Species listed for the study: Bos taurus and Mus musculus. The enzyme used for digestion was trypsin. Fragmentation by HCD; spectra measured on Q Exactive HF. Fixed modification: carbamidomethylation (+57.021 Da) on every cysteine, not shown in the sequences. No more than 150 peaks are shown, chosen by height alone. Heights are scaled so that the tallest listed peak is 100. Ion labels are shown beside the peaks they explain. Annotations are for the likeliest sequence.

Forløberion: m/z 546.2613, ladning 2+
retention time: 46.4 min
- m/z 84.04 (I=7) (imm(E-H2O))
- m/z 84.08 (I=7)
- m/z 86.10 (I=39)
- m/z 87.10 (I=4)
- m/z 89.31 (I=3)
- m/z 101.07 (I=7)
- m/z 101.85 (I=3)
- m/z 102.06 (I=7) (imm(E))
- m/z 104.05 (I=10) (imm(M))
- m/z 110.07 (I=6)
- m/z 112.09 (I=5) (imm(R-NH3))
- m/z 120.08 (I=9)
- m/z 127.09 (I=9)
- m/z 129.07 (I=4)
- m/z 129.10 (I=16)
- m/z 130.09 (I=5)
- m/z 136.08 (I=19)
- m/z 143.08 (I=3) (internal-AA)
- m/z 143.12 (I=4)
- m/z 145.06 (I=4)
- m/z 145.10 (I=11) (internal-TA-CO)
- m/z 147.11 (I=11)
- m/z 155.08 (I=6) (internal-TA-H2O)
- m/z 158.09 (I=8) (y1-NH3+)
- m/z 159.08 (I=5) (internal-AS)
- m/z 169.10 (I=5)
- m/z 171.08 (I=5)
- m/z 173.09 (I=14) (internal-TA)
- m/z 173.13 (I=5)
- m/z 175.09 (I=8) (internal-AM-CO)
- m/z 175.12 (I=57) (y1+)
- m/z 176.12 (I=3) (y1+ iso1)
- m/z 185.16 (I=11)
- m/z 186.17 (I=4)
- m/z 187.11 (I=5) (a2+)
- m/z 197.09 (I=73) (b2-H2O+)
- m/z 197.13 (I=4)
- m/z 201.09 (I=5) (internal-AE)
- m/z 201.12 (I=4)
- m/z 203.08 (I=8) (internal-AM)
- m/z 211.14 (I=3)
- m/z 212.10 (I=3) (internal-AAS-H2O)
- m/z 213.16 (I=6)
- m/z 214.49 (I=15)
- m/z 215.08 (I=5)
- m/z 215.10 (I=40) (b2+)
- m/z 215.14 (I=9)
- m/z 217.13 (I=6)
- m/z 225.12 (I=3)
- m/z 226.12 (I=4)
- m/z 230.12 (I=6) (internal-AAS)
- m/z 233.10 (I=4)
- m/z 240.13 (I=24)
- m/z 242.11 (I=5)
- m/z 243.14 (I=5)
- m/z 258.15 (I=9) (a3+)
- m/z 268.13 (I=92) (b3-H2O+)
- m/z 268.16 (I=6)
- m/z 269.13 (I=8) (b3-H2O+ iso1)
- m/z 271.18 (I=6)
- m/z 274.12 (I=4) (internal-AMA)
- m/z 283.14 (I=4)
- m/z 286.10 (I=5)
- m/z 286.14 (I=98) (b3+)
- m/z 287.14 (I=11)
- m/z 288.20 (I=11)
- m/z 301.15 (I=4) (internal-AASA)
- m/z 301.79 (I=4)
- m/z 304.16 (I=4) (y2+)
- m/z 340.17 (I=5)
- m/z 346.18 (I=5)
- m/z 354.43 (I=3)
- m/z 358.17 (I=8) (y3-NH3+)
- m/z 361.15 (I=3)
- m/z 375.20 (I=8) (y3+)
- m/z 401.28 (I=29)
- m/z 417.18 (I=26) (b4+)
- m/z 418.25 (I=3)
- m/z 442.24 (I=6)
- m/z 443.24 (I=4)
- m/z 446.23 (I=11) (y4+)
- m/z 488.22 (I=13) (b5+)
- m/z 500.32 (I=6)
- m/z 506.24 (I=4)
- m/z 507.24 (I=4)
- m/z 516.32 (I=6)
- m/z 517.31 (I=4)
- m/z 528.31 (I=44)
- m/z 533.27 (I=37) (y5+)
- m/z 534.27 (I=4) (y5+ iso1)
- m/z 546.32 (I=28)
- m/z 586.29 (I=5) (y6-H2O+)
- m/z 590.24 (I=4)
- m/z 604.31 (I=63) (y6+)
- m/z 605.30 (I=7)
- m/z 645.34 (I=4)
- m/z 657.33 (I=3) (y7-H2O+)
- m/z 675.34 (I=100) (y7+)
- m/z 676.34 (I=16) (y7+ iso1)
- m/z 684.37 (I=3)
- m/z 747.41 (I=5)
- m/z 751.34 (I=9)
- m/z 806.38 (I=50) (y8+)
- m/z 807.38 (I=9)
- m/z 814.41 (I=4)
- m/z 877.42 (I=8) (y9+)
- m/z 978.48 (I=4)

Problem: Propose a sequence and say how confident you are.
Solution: [Acetyl]-ATAMAASAAER
P(correct): 0.99

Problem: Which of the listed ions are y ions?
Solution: y1, y2, y3, y4, y5, y6, y7, y8 and y9.